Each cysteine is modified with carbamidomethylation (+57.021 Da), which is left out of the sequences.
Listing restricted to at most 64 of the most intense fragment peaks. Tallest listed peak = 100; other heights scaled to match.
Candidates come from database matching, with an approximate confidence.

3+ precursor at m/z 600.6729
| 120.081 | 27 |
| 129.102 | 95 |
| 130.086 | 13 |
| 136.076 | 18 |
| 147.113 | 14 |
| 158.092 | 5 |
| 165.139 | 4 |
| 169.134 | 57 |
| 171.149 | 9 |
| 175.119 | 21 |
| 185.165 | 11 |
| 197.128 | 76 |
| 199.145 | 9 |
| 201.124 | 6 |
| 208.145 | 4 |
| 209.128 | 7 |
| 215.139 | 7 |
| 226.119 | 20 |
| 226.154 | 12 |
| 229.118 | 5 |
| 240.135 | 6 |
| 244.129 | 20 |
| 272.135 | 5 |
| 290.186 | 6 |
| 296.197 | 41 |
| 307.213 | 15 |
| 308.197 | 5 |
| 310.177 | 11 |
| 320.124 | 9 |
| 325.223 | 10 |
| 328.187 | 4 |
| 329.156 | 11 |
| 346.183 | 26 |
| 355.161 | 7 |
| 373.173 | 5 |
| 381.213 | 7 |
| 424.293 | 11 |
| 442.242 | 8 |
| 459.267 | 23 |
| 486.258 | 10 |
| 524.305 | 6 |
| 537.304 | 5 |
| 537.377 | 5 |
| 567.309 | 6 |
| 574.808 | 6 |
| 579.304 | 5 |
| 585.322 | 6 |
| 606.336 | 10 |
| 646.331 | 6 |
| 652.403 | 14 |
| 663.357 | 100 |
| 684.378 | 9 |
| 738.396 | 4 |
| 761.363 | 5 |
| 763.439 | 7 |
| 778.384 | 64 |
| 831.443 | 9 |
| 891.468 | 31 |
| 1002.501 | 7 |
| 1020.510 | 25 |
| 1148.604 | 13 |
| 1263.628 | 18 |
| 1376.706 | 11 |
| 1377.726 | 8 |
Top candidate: KPVVIDKEIDGFIGNR [almost certain]
PTMs: none; Formula: C81H134N22O24; Calculated monoisotopic mass: 1798.9941 Da; Precursor mass error: +1.5 ppm; Matched intensity: 74%; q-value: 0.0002; Species: Treponema denticola; Neutral mass: 1798.997 Da; Order not fixed by the main ion series: K1-P2, G14-N15
Interpreted peaks: 120.081 = immonium F, 158.092 = y1-NH3, 169.134 = int(PV-CO), 171.149 = int(VV-CO), 175.119 = y1, 197.128 = int(PV), 199.145 = int(VV), 201.124 = int(ID-CO), 208.145 = b2-H2O, 209.128 = b2-NH3, 226.154 = b2, 229.118 = int(ID), 244.129 = int(DK), 272.135 = y2-NH3, 296.197 = int(PVV), 307.213 = b3-H2O, 308.197 = b3-NH3, 320.124 = int(DGF), 325.223 = b3, 328.187 = int(VID), 329.156 = y3-NH3, 346.183 = y3, 355.161 = int(DKE-H2O), 373.173 = int(DKE), 424.293 = b4, 442.242 = y4-NH3, 459.267 = y4, 486.258 = int(IDKE), 524.305 = int(PVVID), 537.377 = b5, 574.808 = y10²⁺, 606.336 = y5, 646.331 = y6-NH3, 652.403 = b6, 663.357 = y6, 738.396 = y13²⁺, 761.363 = y7-NH3, 778.384 = y7, 891.468 = y8, 1002.501 = y9-H2O, 1020.510 = y9, 1148.604 = y10, 1263.628 = y11, 1376.706 = y12

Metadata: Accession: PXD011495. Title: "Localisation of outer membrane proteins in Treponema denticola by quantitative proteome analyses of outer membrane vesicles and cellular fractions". Species of origin: Treponema denticola ATCC 35405. For digestion, trypsin was used. The instrument was Q Exactive.